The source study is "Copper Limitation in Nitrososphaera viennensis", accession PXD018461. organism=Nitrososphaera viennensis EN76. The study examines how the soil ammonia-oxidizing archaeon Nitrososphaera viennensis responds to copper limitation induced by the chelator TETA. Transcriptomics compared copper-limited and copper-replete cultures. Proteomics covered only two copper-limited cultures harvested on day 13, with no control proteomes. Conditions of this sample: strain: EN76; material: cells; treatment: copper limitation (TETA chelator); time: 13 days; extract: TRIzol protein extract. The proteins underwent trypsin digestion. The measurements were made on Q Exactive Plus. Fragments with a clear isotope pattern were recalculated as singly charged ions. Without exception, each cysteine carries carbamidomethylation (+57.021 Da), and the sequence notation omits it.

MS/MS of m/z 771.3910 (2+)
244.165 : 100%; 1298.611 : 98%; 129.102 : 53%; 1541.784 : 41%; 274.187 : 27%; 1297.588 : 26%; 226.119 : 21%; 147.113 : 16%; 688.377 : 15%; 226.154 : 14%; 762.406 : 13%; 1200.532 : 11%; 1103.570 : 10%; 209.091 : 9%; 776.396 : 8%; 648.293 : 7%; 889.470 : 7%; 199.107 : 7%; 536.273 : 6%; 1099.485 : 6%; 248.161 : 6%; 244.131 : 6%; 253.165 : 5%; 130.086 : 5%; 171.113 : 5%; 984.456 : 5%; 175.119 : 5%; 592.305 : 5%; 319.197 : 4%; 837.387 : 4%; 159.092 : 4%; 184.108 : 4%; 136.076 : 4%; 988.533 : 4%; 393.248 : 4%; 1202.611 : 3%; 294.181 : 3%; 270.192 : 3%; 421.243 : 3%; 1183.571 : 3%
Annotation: 147.113 -> y1 +K | 244.165 -> y2 +P | 270.192 -> b2 +LR | 688.377 -> b6 | 1298.611 -> b11 | 129.102 -> y1-H2O | 130.086 -> y1-NH3 | 226.154 -> y2-H2O | 253.165 -> b2-NH3 | 136.076 -> immonium Y
Best candidate: LRFVGDGYQFDPK [0.90]
Modified residues: none
Mass error: +0.0 ppm
Bonds covered: 4 of 12
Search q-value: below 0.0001
Source protein: NADH-quinone oxidoreductase subunit I (nuoI, A0A060HFL4)
Protein positions: 33-45
Protein's organism: Nitrososphaera viennensis
Precursor neutral mass: 1540.767 Da